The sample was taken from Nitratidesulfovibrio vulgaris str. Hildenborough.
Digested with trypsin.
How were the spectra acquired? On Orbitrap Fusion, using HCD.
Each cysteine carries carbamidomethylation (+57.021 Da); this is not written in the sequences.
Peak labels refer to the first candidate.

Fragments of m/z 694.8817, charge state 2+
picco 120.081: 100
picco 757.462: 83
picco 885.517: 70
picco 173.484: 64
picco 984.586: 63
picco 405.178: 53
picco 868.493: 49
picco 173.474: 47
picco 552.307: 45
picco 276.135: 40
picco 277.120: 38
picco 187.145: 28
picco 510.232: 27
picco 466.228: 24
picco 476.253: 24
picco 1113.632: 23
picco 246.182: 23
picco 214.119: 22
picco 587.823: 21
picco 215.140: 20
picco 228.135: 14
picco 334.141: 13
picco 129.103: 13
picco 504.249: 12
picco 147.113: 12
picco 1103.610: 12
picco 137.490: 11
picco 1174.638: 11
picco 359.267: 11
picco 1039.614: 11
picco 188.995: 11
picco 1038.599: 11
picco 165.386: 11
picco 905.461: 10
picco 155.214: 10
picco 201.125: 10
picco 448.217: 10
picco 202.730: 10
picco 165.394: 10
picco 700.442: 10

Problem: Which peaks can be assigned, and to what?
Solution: 147.113 (y1 +K), 246.182 (y2 +V), 359.267 (y3 +L), 700.442 (y6 +NNI), 757.462 (y7 +G), 885.517 (y8 +Q), 984.586 (y9 +V), 1113.632 (y10 +E), 276.135 (b3 +AGF), 405.178 (b4 +E), 504.249 (b5 +V), 129.103 (y1-H2O), 868.493 (y8-NH3), 476.253 (a5), 228.135 (internal VQ), 277.120 (internal FE), 334.141 (internal GFE), 120.081 (imm(F))

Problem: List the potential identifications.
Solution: {"AGFEVQGNNILVK": 0.99}

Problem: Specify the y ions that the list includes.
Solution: y1, y2, y3, y6, y7, y8, y9 and y10.

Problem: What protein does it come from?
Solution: DUF342 domain-containing protein (DVU_1448, Q72C36), residues 135 to 147.

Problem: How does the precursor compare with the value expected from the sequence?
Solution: theoretical_mz=694.8803; error=+2.1 ppm.